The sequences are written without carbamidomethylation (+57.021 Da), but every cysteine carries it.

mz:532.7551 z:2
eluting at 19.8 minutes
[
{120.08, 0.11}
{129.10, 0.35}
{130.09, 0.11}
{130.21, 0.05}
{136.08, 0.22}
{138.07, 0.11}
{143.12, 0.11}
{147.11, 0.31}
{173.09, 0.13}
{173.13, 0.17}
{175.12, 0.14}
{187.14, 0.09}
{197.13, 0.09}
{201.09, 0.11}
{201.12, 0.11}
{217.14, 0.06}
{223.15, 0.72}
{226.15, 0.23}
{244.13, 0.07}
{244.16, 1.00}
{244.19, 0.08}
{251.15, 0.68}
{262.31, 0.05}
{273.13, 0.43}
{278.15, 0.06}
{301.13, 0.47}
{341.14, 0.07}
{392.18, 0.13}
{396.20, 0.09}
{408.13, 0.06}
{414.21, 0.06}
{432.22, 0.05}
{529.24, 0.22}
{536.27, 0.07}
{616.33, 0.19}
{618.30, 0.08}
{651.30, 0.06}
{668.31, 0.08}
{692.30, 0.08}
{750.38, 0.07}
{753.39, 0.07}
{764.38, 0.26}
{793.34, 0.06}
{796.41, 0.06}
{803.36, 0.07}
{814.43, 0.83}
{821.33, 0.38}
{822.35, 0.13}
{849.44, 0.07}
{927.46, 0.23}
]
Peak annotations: 244.16 = y2, 301.13 = b2, 273.13 = a2, 821.33 = b6, 129.10 = y1-H2O, 147.11 = y1, 764.38 = y6, 927.46 = y7, 226.15 = y2-H2O, 529.24 = b4, 136.08 = imm. Y, 392.18 = int(YLD), 130.09 = y1-NH3, 396.20 = b3-H2O, 692.30 = b5, 536.27 = y4, 414.21 = b3, 793.34 = a6, 651.30 = y5
Putative IDs:
1. HYLDYEPK: very strong
PTMs: none | Chemical formula: C50H69N11O15 | Share of listed intensity explained: 50% | Residues whose order the peaks leave open: none

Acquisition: The digestion used trypsin. Note that the data were acquired on Orbitrap Exploris 480 with HCD fragmentation.